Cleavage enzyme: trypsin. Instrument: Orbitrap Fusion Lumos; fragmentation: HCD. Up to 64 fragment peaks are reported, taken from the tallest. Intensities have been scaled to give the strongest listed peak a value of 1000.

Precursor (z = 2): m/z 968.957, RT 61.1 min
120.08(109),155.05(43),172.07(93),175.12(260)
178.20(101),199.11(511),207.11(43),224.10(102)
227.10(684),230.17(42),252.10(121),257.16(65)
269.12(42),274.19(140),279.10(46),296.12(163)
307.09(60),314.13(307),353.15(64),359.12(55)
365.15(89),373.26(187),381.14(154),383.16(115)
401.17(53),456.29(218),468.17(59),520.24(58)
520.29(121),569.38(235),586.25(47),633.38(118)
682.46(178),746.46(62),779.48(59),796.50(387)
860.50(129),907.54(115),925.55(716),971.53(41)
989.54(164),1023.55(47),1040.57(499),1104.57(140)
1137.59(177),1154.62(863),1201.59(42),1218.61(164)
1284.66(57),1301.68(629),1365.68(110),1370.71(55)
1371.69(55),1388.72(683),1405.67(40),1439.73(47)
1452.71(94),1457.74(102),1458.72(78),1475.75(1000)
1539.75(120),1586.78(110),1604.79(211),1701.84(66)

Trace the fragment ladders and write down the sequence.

Precursor (2+) at m/z 968.957: neutral mass 1935.899 Da.

Stepping through the y ions from the C-terminus, beginning from water plus a proton (19.018):
y1 175.12: +156.10 = R
y2 274.19: +99.07 = V
y3 373.26: +99.07 = V
y4 520.29: +147.03 = M(+15.99)
y5 633.38: +113.09 = L/I
y6 746.46: +113.08 = L/I
y7 860.50: +114.04 = N
y8 989.54: +129.04 = E
y9 1104.57: +115.03 = D
y10 1218.61: +114.04 = N
y11 1365.68: +147.07 = F
y12 1452.71: +87.03 = S
y13 1539.75: +87.04 = S
Delta mass, final y ion to intact peptide (MH+): 397.16 = a stretch of undetermined residues

In the b series, reading runs from the N-terminus and begins at a proton (1.007):
b2 172.07: +171.06 = a gap consistent with G + N
b3 269.12: +97.05 = P

Across the two ladders, b 269.12 to the complement of y 1539.75: 129.04 = E

These steps get as far as [171.06 Da]PESSFNDENLLM(+15.99)VVR, leaving the gaps open. L stands for leucine or isoleucine, which have the same mass.

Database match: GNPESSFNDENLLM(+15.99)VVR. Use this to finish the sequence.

Gap 171.06 -> GN (171.064)
Calculated mass 1935.900 Da; observed 1935.899 Da.

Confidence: 0.99
Peak assignments: y1 +R (175.12), y2 +V (274.19), y3 +V (373.26), y4 +M(+15.99) (520.29), y5 +L (633.38), y6 +L (746.46), y7 +N (860.50), y8 +E (989.54), y9 +D (1104.57), y10 +N (1218.61), y11 +F (1365.68), y12 +S (1452.71), y13 +S (1539.75), b2 +GN (172.07), b3 +P (269.12), y2-NH3 (257.16), y4-CH4SO (456.29), y5-CH4SO (569.38), y6-CH4SO (682.46), y7-CH4SO (796.50), y8-CH4SO (925.55), y8-H2O (971.53), y9-CH4SO (1040.57), y10-CH4SO (1154.62), y10-NH3 (1201.59), y11-CH4SO (1301.68), y12-CH4SO (1388.72), y13-CH4SO (1475.75), y14-CH4SO (1604.79), y15-CH4SO (1701.84), b2-NH3 (155.05), b3-NH3 (252.10), b4-NH3 (381.14), b5-NH3 (468.17), internal-PES-H2O (296.12), internal-PES (314.13), internal-NDE (359.12), internal-PESS (401.17), imm F (120.08)